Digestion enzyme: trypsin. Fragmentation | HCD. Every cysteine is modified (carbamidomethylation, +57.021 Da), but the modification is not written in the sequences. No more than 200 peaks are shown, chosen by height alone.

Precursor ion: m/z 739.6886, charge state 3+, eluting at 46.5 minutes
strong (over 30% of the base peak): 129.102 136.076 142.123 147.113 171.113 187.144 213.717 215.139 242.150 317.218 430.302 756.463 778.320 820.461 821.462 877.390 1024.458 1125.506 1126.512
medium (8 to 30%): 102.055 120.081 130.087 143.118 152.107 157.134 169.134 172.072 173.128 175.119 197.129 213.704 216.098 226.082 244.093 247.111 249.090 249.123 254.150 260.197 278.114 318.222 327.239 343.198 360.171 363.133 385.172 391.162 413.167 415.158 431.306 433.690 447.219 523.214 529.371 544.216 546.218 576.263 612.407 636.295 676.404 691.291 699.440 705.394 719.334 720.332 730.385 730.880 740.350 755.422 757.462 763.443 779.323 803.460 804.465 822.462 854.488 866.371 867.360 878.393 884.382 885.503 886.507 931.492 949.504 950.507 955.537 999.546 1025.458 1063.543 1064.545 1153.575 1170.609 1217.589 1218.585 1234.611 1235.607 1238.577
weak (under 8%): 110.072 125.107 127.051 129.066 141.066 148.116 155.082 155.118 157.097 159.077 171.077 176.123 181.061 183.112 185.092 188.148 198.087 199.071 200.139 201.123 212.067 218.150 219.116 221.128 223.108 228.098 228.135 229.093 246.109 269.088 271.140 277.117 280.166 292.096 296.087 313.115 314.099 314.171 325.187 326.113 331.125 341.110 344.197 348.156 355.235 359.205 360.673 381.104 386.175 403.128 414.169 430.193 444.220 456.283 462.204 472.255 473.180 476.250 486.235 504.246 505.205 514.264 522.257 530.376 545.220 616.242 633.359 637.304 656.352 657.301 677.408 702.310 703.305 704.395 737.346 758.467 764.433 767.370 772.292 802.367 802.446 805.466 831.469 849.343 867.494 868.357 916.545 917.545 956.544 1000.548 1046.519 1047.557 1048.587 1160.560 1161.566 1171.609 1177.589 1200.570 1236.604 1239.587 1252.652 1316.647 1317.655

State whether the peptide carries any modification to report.
Affirmative: oxidation on M8 and oxidation on M16.

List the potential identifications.
* LTGSYNTM(ox)VGNNEGSM(ox)VLGLK	90%
* LTGSYNTM(ox)VGNNEGSM(ox)VLGIK	5%
Leucine and isoleucine cannot be told apart here.

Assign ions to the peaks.
147.113 y1; 260.197 y2; 317.218 y3; 430.302 y4; 529.371 y5; 676.404 y6; 763.443 y7; 820.461 y8; 949.504 y9; 1063.543 y10; 1177.589 y11; 1234.611 y12; 215.139 b2; 522.257 b5; 636.295 b6; 737.346 b7; 884.382 b8; 129.102 y1-H2O; 130.087 y1-NH3; 612.407 y6-CH4SO; 699.440 y7-CH4SO; 756.463 y8-CH4SO; 802.446 y8-H2O; 885.503 y9-CH4SO; 931.492 y9-H2O; 999.546 y10-CH4SO; 1046.519 y10-NH3; 1160.560 y11-NH3; 1170.609 y12-CH4SO; 1217.589 y12-NH3; 1316.647 y13-NH3; 197.129 b2-H2O; 254.150 b3-H2O; 504.246 b5-H2O; 719.334 b7-H2O; 866.371 b8-H2O; 867.360 b8-NH3; 187.144 a2; 228.098 int. TGS-H2O; 246.109 int. TGS; 271.140 int. VGN; 292.096 int. GSM(ox); 348.156 int. TM(ox)V; 363.133 int. NTM(ox); 391.162 int. GSM(ox)V; 415.158 int. GNNE; 462.204 int. NTM(ox)V; 102.055 imm E; 136.076 imm Y; 148.116 y1 isotope; 188.148 a2 isotope; 318.222 y3 isotope; 431.306 y4 isotope; 530.376 y5 isotope; 637.304 b6 isotope; 677.408 y6 isotope; 720.332 b7-H2O isotope; 757.462 y8-CH4SO isotope; 758.467 y8-CH4SO 2nd isotope; 821.462 y8 isotope; 822.462 y8 2nd isotope; 868.357 b8-NH3 isotope; 886.507 y9-CH4SO isotope; 950.507 y9 isotope; 1000.548 y10-CH4SO isotope; 1064.545 y10 isotope; 1161.566 y11-NH3 isotope; 1171.609 y12-CH4SO isotope; 1218.585 y12-NH3 isotope; 1235.607 y12 isotope; 1236.604 y12 2nd isotope; 1317.655 y13-NH3 isotope

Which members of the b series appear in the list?
b2, b5, b6, b7 and b8.

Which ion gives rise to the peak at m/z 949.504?
m/z: 949.504 | Ion: y9 | Description: the last 9 residues (EGSMVLGLK), charge 1+

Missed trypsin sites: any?
Count: 0.

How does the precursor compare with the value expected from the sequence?
m/z calculated: 739.6890. Resulting error: -0.6 ppm.